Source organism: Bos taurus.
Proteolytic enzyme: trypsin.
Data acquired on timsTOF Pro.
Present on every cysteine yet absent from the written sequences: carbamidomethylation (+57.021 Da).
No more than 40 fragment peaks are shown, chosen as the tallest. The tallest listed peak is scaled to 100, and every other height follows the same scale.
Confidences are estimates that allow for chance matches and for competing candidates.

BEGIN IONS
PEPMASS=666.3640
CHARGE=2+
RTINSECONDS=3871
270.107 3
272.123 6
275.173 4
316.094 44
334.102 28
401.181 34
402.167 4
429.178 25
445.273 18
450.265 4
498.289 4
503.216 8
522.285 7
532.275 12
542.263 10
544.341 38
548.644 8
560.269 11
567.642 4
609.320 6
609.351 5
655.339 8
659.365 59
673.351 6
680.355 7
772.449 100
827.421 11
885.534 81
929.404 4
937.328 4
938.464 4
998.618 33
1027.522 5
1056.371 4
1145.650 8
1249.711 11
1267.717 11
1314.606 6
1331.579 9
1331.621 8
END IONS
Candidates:
- EGM[Oxidation]ILLDVGLQK [near certain, 99%]
PTMs: oxidation on M3
Calculated mass: 1330.7166 Da
Bond coverage: 8 of 11
From protein: Protein FAM151A (FAM151A, F1N3E9)
Location: 365-376
Neutral mass: 1330.713 Da
Residues whose order the peaks leave open: E1-G2, G9-L10, Q11-K12
Interpreted peaks: 275.173: y2 | 445.273: y4 | 544.341: y5 | 659.365: y6 | 772.449: y7 | 885.534: y8 | 998.618: y9 | 1145.650: y10 | 334.102: b3 | 560.269: b5 | 673.351: b6 | 270.107: b3-CH4SO | 316.094: b3-H2O | 429.178: b4-H2O | 542.263: b5-H2O | 609.351: b6-CH4SO | 655.339: b6-H2O | 532.275: a5 | 272.123: int(DVG)